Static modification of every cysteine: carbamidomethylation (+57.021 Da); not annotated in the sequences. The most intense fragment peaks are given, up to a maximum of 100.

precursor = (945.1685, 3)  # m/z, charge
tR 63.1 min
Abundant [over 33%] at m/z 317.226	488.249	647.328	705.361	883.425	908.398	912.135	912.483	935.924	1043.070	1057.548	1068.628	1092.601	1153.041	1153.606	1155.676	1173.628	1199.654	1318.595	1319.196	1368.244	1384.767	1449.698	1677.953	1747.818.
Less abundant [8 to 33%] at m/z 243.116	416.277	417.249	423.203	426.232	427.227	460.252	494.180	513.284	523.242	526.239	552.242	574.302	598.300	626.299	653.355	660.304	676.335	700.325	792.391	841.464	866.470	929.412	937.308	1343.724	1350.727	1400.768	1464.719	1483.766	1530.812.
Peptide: VPSGFYVGSYVHGVTQSPSLQNLVLGK
Reliability: 0.90
Lower-ranked matches: n/a
Modified residues: none
Elemental formula: C130H201N33O38
Calculated monoisotopic mass: 2832.4810 Da
Precursor error: +0.9 ppm
Explained intensity: 37%
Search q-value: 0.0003
Protein's organism: Mus musculus
Order not fixed by the main ion series: V1-P2, S3-F5, Y6-V11, G13-V14, T15-Q16, P18-K27
What each peak is: 426.23 -> internal PSLQ; 460.25 -> a5; 488.25 -> b5; 552.24 -> internal PSGFY; 647.33 -> b12²⁺; 883.43 -> b17²⁺; 1068.63 -> y10; 1155.68 -> y11; 1173.63 -> y22²⁺; 1319.20 -> y25²⁺; 1384.77 -> y13; 1449.70 -> b14; 1677.95 -> y16; 1747.82 -> b17-H2O

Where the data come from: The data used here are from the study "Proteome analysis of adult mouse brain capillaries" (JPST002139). Species: Mus musculus. Recorded for this sample: time: adult. Protease for the digest: trypsin. For these measurements the instrument was TripleTOF 5600.